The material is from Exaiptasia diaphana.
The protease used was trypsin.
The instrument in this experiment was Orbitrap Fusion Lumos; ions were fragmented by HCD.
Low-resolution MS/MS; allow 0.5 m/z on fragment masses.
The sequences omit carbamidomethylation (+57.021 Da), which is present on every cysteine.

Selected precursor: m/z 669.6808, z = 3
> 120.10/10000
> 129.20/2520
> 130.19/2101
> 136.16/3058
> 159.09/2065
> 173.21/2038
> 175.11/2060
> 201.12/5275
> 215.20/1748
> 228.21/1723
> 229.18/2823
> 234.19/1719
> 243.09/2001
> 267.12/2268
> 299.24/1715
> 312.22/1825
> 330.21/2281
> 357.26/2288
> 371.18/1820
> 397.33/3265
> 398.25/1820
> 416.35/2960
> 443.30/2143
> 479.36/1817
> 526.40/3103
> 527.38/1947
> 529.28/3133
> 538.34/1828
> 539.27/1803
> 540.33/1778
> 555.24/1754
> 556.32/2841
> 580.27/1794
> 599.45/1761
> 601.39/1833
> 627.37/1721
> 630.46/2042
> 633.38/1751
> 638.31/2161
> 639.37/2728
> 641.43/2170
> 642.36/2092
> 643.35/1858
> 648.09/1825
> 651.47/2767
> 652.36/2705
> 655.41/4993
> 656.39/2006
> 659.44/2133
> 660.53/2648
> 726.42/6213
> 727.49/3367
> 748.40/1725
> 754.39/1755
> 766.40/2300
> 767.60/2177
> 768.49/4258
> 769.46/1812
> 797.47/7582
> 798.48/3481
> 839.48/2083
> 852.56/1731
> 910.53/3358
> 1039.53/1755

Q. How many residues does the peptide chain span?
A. It contains 18 residues.

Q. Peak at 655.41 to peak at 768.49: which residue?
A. Subtraction gives 113.08, which matches the residue mass of leucine or isoleucine (L/I) (113.08).

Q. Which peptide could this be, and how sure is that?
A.
#1 VEQINAIAEELASLEYSK (confidence 99%)

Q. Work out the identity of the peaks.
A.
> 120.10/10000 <n/a>
> 129.20/2520 <y1-18>
> 130.19/2101 <n/a>
> 136.16/3058 <immonium Y>
> 159.09/2065 <n/a>
> 173.21/2038 <n/a>
> 175.11/2060 <n/a>
> 201.12/5275 <a2>
> 215.20/1748 <n/a>
> 228.21/1723 <n/a>
> 229.18/2823 <b2>
> 234.19/1719 <y2>
> 243.09/2001 <n/a>
> 267.12/2268 <n/a>
> 299.24/1715 <n/a>
> 312.22/1825 <n/a>
> 330.21/2281 <n/a>
> 357.26/2288 <b3>
> 371.18/1820 <n/a>
> 397.33/3265 <y3>
> 398.25/1820 <n/a>
> 416.35/2960 <n/a>
> 443.30/2143 <n/a>
> 479.36/1817 <n/a>
> 526.40/3103 <y4>
> 527.38/1947 <n/a>
> 529.28/3133 <n/a>
> 538.34/1828 <n/a>
> 539.27/1803 <n/a>
> 540.33/1778 <n/a>
> 555.24/1754 <n/a>
> 556.32/2841 <a5>
> 580.27/1794 <n/a>
> 599.45/1761 <n/a>
> 601.39/1833 <n/a>
> 627.37/1721 <a6>
> 630.46/2042 <n/a>
> 633.38/1751 <n/a>
> 638.31/2161 <n/a>
> 639.37/2728 <y5>
> 641.43/2170 <b12^2>
> 642.36/2092 <n/a>
> 643.35/1858 <n/a>
> 648.09/1825 <n/a>
> 651.47/2767 <n/a>
> 652.36/2705 <n/a>
> 655.41/4993 <b6>
> 656.39/2006 <b6 M+1>
> 659.44/2133 <n/a>
> 660.53/2648 <n/a>
> 726.42/6213 <y6>
> 727.49/3367 <y6 M+1>
> 748.40/1725 <n/a>
> 754.39/1755 <n/a>
> 766.40/2300 <n/a>
> 767.60/2177 <n/a>
> 768.49/4258 <b7>
> 769.46/1812 <n/a>
> 797.47/7582 <y7>
> 798.48/3481 <y7 M+1>
> 839.48/2083 <b8>
> 852.56/1731 <n/a>
> 910.53/3358 <y8>
> 1039.53/1755 <y9>

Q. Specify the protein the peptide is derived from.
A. Uncharacterized protein (A0A913WUE9), residues 447 to 464.

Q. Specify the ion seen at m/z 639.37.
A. mz=639.37; ion=y5; description=the last 5 residues (LEYSK), charge 1+

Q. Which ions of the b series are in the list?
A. b2, b3, b6, b7, b8 and b12.

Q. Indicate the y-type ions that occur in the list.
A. y2, y3, y4, y5, y6, y7, y8 and y9.